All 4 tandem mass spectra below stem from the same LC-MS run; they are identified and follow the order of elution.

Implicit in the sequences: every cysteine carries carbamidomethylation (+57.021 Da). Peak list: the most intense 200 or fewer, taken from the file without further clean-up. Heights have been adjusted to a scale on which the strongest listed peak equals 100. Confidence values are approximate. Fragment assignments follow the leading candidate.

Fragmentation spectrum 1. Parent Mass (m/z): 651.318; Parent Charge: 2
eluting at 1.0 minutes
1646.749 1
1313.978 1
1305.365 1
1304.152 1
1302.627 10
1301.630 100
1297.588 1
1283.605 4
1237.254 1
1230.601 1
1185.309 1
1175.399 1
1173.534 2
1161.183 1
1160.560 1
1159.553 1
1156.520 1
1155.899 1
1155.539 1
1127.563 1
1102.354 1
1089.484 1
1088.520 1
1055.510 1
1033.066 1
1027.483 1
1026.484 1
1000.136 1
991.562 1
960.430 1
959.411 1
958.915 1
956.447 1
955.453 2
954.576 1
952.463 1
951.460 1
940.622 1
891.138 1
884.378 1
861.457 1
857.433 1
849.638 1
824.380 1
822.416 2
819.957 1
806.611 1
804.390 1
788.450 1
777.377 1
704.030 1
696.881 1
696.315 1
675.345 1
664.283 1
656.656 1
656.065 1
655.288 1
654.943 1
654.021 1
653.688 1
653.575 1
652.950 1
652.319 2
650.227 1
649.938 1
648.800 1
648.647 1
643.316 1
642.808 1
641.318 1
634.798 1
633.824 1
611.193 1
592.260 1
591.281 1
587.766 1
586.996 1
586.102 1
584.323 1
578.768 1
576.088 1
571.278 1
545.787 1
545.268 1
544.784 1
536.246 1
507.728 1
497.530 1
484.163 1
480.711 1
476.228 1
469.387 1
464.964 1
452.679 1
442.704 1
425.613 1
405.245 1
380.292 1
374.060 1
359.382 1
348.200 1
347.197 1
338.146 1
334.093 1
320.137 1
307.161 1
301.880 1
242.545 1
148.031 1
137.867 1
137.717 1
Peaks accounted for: 347.197 (y3 +AEK); 675.345 (y6 +RGD); 822.416 (y7 +F); 951.460 (y8 +E); 476.228 (y8++); 1088.520 (y9 +H); 1159.553 (y10 +A); 1230.601 (y11 +A); 955.453 (b9); 1026.484 (b10 +A); 1155.539 (b11 +E); 804.390 (y7-H2O); 536.246 (y9-NH3++); 571.278 (y10-H2O++); 642.808 (precursor-NH3++); 1301.630 (precursor); 952.463 (y8 isotope); 1160.560 (y10 isotope); 1302.627 (precursor isotope)
Leading candidate: AAAHEFRGDAEK
Reliability: very likely, 90%
Mods: none | Calculated monoisotopic mass: 1300.6160 Da | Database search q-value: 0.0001

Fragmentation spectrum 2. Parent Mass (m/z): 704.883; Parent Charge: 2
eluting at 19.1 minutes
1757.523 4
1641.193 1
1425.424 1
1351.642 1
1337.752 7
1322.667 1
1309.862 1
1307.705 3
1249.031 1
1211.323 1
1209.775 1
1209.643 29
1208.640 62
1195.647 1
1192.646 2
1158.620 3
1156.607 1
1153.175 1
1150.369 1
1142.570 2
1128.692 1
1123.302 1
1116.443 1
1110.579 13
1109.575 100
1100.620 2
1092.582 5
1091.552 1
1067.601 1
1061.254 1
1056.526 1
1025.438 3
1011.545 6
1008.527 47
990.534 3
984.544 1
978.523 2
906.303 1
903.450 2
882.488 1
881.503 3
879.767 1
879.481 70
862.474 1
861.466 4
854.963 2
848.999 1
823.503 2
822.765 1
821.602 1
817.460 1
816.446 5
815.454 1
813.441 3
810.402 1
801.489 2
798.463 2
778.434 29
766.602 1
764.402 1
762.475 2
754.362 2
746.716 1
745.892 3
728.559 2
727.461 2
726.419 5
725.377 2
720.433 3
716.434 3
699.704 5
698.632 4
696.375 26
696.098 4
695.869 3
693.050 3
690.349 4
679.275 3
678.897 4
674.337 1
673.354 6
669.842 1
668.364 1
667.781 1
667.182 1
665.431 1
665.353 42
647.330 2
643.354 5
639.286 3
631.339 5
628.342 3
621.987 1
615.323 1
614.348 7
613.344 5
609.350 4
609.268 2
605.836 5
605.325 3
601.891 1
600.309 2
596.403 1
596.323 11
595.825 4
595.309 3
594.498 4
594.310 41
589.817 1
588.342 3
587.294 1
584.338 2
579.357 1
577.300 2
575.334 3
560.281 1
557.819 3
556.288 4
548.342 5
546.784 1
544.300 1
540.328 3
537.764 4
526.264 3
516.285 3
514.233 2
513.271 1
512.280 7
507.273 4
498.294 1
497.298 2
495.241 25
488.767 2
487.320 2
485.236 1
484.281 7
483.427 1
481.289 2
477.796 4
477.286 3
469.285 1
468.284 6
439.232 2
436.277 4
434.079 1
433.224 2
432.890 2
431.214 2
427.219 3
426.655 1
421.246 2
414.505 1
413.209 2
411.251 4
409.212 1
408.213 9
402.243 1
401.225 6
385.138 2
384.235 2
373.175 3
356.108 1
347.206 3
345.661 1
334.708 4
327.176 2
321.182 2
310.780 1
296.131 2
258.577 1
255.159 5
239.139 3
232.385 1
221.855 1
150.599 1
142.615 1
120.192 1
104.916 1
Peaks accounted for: 321.182 (y3 +SSK); 408.213 (y4 +S); 495.241 (y5 +S); 594.310 (y6 +V); 665.353 (y7 +A); 778.434 (y8 +I); 879.481 (y9 +T); 1008.527 (y10 +E); 1109.575 (y11 +T); 1208.640 (y12 +V); 1307.705 (y13 +V); 631.339 (b6); 815.454 (b8 +IA); 647.330 (y7-H2O); 861.466 (y9-H2O); 990.534 (y10-H2O); 1091.552 (y11-H2O); 546.784 (y11-NH3++); 595.825 (y12-H2O++); 596.323 (y12-NH3++); 512.280 (b5-H2O); 726.419 (b7-H2O); 695.869 (precursor-H2O++); 696.375 (precursor-NH3++); 431.214 (int. VTET); 595.309 (y6 isotope); 862.474 (y9-H2O isotope); 1110.579 (y11 isotope); 1209.643 (y12 isotope)
Leading candidate: TVVTETIAVSSSSK
Reliability: near certain, 99%
Mods: none | Calculated monoisotopic mass: 1407.7457 Da | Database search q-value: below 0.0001

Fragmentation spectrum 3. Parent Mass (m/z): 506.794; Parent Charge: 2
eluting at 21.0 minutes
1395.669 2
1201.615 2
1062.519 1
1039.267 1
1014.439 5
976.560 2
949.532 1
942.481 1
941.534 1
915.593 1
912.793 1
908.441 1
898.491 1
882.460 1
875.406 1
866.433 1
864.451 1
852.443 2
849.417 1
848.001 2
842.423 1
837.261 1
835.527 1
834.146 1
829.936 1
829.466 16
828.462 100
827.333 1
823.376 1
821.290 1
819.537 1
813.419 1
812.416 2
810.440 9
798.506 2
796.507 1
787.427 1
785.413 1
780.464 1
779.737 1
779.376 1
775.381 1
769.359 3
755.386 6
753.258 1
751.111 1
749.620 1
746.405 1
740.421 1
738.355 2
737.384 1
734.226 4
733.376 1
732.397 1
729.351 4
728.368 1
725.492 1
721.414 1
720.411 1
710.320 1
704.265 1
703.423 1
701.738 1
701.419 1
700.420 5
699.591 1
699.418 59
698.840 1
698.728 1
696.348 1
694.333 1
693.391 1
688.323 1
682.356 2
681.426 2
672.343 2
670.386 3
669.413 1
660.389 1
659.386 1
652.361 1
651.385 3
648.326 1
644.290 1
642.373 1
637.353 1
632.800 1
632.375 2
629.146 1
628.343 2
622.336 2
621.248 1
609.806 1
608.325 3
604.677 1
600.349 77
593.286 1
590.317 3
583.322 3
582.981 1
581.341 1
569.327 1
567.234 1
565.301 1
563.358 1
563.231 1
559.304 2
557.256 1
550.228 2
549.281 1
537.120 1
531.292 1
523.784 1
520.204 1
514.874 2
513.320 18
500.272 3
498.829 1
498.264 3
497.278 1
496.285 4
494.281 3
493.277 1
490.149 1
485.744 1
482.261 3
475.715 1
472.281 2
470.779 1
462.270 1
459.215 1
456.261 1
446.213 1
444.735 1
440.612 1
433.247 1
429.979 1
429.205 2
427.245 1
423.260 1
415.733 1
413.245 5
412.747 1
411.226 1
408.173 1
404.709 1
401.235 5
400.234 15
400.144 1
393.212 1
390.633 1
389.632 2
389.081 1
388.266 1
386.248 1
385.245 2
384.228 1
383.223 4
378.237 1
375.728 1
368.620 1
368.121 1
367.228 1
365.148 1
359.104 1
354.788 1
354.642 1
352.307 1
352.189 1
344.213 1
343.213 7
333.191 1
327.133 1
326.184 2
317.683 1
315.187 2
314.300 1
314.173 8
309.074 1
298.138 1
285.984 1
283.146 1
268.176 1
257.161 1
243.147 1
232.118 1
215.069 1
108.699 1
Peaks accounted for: 343.213 (y3 +PAR); 400.234 (y4 +G); 513.320 (y5 +I); 257.161 (y5++); 600.349 (y6 +S); 699.418 (y7 +V); 828.462 (y8 +E); 941.534 (y9 +I); 314.173 (b3 +AIE); 413.245 (b4 +V); 500.272 (b5 +S); 670.386 (b7 +IG); 326.184 (y3-NH3); 496.285 (y5-NH3); 583.322 (y6-NH3); 810.440 (y8-H2O); 462.270 (y9-H2O++); 482.261 (b5-H2O); 652.361 (b7-H2O); 385.245 (a4); 472.281 (a5); 344.213 (y3 isotope); 386.248 (a4 isotope); 401.235 (y4 isotope); 700.420 (y7 isotope); 701.419 (y7 2nd isotope); 829.466 (y8 isotope)
Leading candidate: AIEVSIGPAR
Reliability: near certain, 99%
Mods: none | Calculated monoisotopic mass: 1011.5713 Da | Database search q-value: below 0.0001

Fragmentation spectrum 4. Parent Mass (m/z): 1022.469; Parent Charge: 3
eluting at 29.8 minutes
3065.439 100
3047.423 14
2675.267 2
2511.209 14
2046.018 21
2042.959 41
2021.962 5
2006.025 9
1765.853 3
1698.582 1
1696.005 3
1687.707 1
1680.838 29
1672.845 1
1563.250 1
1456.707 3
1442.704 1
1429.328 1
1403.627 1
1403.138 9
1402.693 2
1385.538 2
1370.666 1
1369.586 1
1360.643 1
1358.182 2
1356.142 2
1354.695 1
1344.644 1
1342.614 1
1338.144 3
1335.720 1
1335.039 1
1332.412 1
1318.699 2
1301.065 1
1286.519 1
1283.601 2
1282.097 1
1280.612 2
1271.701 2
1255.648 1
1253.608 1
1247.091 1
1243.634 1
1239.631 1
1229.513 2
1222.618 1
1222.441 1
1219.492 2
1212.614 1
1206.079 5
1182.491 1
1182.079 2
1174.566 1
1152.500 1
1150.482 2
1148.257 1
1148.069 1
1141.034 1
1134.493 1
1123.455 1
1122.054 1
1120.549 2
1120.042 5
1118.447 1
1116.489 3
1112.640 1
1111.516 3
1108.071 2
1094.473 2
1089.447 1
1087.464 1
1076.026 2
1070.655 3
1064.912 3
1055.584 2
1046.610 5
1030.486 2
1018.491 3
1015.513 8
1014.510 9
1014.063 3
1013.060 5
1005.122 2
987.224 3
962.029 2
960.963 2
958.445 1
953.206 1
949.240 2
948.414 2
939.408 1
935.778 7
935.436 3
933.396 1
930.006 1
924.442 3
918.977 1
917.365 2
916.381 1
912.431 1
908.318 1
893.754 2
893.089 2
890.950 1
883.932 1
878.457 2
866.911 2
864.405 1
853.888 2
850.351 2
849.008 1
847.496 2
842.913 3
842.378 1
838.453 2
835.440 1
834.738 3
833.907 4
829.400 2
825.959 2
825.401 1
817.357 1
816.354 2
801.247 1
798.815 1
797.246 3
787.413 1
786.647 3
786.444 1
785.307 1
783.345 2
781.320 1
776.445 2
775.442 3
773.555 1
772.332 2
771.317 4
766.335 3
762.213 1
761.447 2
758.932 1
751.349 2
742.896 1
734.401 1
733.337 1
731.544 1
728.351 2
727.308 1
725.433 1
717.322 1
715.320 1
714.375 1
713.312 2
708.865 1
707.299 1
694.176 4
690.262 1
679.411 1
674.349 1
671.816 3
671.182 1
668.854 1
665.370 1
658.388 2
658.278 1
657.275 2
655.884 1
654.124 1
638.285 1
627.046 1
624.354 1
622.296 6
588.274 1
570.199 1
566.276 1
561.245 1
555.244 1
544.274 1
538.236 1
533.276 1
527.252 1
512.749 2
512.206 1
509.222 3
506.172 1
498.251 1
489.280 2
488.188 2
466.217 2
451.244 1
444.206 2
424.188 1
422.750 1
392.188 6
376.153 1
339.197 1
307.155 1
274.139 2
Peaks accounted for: 444.206 (y3 +HCK); 622.296 (y10++); 1342.614 (y11 +V); 671.816 (y11++); 728.351 (y12++ +L); 1680.838 (y14 +PQ); 918.977 (y16++ +GV); 2021.962 (y18 +AN); 1076.026 (y19++ +E); 1148.069 (y21++ +GS); 2511.209 (y23 +TD); 392.188 (b3 +VYE); 555.244 (b4 +Y); 771.317 (b6 +TD); 1229.513 (b11); 1286.519 (b12 +G); 1247.091 (y23-H2O++); 638.285 (b5-H2O); 527.252 (a4)
Leading candidate: VYEYTDGSEANGVPQLVINAQNCVHCK
Reliability: very likely, 90%
Mods: only the fixed ones | Calculated monoisotopic mass: 3064.4019 Da | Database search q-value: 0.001

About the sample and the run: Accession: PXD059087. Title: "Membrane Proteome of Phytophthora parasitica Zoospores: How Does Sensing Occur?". In terms of species, the sample is from Phytophthora nicotianae. Flagella and cell bodies separated, membrane proteins enriched (Mem-PER kit), SDS-PAGE gel bands trypsin-digested, C18 desalted; nanoElute C18 Aurora column, timsTOF Pro, positive DDA-PASEF, PEAKS label-free quantification. Proteins were digested with trypsin. Instrument = timsTOF Pro.